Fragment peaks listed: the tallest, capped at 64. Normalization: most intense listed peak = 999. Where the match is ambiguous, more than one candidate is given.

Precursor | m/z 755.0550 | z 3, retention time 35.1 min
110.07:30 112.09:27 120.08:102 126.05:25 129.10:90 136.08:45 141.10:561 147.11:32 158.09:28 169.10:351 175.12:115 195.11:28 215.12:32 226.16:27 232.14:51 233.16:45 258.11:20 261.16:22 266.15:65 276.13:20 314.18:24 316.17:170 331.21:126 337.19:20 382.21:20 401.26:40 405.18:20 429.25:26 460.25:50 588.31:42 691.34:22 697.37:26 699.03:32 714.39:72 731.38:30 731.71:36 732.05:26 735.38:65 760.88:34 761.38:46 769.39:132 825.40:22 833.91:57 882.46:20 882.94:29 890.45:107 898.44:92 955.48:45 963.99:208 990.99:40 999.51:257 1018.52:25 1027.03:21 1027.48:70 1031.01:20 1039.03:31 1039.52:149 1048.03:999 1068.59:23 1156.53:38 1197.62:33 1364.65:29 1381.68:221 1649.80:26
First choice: APPAFIERPKEEYFQEVGR
Confidence: 99%
Also possible: -
Mods: none; Elemental formula: C104H155N27O30; Calculated mass: 2262.1433 Da; Precursor mass error: -0.1 ppm; Neutral mass: 2262.143 Da
Labelled peaks:
110.07 30 none
112.09 27 immonium R-NH3
120.08 102 immonium F
126.05 25 none
129.10 90 none
136.08 45 immonium Y
141.10 561 a2
147.11 32 none
158.09 28 y1-NH3
169.10 351 b2
175.12 115 y1
195.11 28 internal PP
215.12 32 y2-NH3
226.16 27 internal PK
232.14 51 y2
233.16 45 internal FI-CO
258.11 20 internal QE
261.16 22 internal FI
266.15 65 b3
276.13 20 internal FQ
314.18 24 y3-NH3
316.17 170 internal PAF
331.21 126 y3
337.19 20 b4
382.21 20 none
401.26 40 none
405.18 20 internal FQE
429.25 26 internal PAFI
460.25 50 y4
588.31 42 y5
691.34 22 y11++
697.37 26 none
699.03 32 y17+++
714.39 72 internal PAFIER
731.38 30 none
731.71 36 none
732.05 26 none
735.38 65 y6
760.88 34 y12-NH3++
761.38 46 y12-NH3++ M+1
769.39 132 y12++
825.40 22 y13-NH3++
833.91 57 y13++
882.46 20 none
882.94 29 none
890.45 107 y14++
898.44 92 y7
955.48 45 y15-NH3++
963.99 208 y15++
990.99 40 y16-NH3++
999.51 257 y16++
1018.52 25 none
1027.03 21 none
1027.48 70 y8
1031.01 20 none
1039.03 31 y17-H2O++
1039.52 149 y17-NH3++
1048.03 999 y17++
1068.59 23 none
1156.53 38 y9
1197.62 33 none
1364.65 29 y11-NH3
1381.68 221 y11
1649.80 26 y13-NH3

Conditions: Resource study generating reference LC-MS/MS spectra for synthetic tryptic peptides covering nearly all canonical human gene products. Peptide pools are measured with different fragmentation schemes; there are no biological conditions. The technique used to fragment the peptides was HCD. No biological sample was used; the peptides were synthesised.